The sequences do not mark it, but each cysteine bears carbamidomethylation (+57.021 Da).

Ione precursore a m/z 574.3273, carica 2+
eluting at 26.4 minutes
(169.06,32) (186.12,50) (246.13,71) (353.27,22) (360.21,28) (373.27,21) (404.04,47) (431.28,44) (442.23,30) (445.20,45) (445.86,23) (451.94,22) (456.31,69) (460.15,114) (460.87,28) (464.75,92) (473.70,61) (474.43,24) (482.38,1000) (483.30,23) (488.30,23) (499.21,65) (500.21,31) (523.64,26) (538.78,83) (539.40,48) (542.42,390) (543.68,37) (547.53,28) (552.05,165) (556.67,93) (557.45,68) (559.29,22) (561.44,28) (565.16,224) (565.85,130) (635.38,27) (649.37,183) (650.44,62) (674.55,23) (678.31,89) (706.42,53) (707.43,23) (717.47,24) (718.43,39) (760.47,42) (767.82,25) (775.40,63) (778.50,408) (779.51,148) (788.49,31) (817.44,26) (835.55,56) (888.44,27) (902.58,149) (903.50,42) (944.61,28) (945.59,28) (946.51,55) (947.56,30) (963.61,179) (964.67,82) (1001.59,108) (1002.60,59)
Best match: no confident match
Observed mass: 1146.640 Da

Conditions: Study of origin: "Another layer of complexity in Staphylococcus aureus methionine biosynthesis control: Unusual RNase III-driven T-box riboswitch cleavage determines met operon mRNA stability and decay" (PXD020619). Sampled organism(s): Staphylococcus aureus subsp. aureus str. Newman. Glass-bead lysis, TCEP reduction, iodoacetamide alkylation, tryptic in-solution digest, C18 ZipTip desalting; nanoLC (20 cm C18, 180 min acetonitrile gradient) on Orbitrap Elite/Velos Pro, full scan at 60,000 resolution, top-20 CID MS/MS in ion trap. The sample: strain: Newman; material: cells; medium: chemically defined medium without methionine; treatment: methionine addition after methionine deprivation; dose: 10 mM methionine; time: 240 min after methionine addition; method: Orbitrap Elite, label-free. Peptides were generated by digestion with trypsin. How were the ions fragmented? By CID. Fragment tolerance: 0.5 m/z.